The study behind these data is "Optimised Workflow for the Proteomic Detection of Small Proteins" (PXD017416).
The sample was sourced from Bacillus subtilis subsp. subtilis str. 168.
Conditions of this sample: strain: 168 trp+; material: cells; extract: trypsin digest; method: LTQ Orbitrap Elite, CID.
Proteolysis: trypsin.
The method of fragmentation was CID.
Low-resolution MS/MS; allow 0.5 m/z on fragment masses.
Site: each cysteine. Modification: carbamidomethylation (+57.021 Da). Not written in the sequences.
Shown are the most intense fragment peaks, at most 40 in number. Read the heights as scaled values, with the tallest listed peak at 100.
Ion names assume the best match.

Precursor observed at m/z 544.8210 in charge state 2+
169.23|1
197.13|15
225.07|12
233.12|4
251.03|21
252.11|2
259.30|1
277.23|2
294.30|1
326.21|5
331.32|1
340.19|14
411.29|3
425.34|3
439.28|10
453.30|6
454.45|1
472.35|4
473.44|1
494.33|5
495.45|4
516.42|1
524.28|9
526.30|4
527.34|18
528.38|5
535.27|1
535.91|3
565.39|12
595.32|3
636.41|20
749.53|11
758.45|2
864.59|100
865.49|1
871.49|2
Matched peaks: {"331.32": "y3 +IAK", "494.33": "y4 +Y", "565.39": "y5 +A", "636.41": "y6 +A", "749.53": "y7 +L", "864.59": "y8 +D", "225.07": "b2 +(+26)-VV", "340.19": "b3 +D", "453.30": "b4 +L", "524.28": "b5 +A", "595.32": "b6 +A", "758.45": "b7 +Y", "871.49": "b8 +I", "197.13": "a2", "425.34": "a4", "535.91": "precursor-H2O 2+", "454.45": "b4 13C", "865.49": "y8 13C"}
Peptide: (+26)-VVDLAAYIAK
Estimated probability: 80%
Next best: something else [20%]